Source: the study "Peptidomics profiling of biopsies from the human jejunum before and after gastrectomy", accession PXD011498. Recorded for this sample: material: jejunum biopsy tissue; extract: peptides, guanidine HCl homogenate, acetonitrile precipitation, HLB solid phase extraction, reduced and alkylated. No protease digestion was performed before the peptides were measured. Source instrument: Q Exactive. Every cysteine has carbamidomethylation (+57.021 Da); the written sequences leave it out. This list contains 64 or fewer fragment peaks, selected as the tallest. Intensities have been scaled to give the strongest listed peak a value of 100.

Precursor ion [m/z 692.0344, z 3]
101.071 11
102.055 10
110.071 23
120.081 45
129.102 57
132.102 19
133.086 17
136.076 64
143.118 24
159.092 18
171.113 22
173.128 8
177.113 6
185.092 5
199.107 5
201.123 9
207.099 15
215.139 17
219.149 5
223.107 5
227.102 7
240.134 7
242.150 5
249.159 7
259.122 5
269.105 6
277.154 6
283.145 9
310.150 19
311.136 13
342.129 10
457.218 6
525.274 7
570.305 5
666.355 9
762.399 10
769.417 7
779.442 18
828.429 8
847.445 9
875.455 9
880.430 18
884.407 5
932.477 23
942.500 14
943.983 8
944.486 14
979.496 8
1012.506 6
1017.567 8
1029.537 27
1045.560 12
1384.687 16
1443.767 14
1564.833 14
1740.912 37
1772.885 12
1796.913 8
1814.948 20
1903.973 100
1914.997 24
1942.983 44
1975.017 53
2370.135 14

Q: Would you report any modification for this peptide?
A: Negative.

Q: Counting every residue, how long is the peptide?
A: It contains 17 residues.

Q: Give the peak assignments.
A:
132.102 y1 +I
666.355 y5
779.442 y6 +I
942.500 y7 +Y
1029.537 y8 +S
1740.912 y14
1903.973 y15 +Y
1975.017 y16 +A
171.113 b2 +VA
875.455 b7
932.477 b8 +G
1045.560 b9 +L
1564.833 b13
1814.948 b15 +YS
1942.983 b16 +Q
242.150 y2-H2O
1012.506 y8-NH3
769.417 y13-NH3²⁺
943.983 y15-NH3²⁺
979.496 y16-NH3²⁺
1796.913 b15-H2O
143.118 a2
1017.567 a9
1914.997 a16
173.128 int. LS-CO
201.123 int. LS
249.159 int. YI-CO
277.154 int. YI
101.071 Q immonium
136.076 Y immonium
159.092 W immonium
944.486 y15-NH3²⁺ isotope

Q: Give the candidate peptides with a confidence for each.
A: VAYWRQAGLSYIRYSQI
Match confidence: 99%